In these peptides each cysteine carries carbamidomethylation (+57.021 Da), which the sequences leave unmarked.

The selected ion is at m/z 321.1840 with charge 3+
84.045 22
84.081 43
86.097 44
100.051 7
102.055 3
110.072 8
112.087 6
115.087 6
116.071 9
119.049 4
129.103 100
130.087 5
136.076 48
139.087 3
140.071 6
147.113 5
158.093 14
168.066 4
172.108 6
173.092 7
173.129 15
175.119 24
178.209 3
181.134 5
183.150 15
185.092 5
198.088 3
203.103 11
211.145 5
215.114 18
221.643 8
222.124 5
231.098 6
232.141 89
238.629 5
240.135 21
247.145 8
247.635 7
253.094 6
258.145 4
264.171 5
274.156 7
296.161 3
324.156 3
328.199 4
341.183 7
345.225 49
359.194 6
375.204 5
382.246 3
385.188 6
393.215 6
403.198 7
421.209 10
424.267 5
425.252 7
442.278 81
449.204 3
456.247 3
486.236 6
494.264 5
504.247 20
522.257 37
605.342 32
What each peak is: 175.119 is y1 +R, 232.141 is y2 +G, 345.225 is y3 +I, 504.247 is b4, 158.093 is y1-NH3, 215.114 is y2-NH3, 328.199 is y3-NH3, 274.156 is b2-H2O, 486.236 is b4-H2O, 264.171 is a2, 84.081 is immonium K-NH3, 86.097 is immonium L/I, 112.087 is immonium R-NH3, 136.076 is immonium Y
Leading candidate: KYN(+0.98)PLIGR
Match probability: 90%
Mods: deamidation on N3
Molecular formula: C44H72N12O12
Calculated monoisotopic mass: 960.5393 Da
Intensity explained: 40%

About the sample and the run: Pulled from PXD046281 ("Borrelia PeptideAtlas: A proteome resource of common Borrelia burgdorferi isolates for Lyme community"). Derived from Borreliella burgdorferi. The sample: run type: fraction series; strain: B31-5A4; extract: total proteome, high pH reversed-phase fractionation; fraction: fraction 13.